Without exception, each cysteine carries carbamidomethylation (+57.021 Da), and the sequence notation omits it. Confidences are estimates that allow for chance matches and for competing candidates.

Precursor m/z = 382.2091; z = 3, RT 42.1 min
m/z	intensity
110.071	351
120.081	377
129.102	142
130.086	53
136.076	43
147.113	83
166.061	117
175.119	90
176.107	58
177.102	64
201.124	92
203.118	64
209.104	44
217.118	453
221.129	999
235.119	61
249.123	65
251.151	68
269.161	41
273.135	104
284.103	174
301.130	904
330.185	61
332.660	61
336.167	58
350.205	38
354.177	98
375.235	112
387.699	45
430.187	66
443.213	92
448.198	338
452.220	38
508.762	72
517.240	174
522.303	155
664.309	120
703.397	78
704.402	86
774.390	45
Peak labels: 175.119 = y(1) +R | 375.235 = y(3) +TV | 522.303 = y(4) +F | 330.185 = y(5)^2+ +H | 774.390 = y(6) +D | 387.699 = y(6)^2+ | 452.220 = y(7)^2+ +E | 508.762 = y(8)^2+ +I | 443.213 = y(7)-H2O^2+ | 235.119 = b(4)-NH3^2+ | 110.071 = imm. H | 120.081 = imm. F
Call: KIEDHFTVR
Confidence in the match: secure
Modifications: none
Calculated monoisotopic mass: 1143.6037 Da
Precursor error: +1.6 ppm
Measured neutral mass: 1143.605 Da
Order not shown by the fragments: T7-V8

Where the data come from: The digestion used trypsin. Spectra were recorded on Orbitrap Exploris 480 using HCD fragmentation.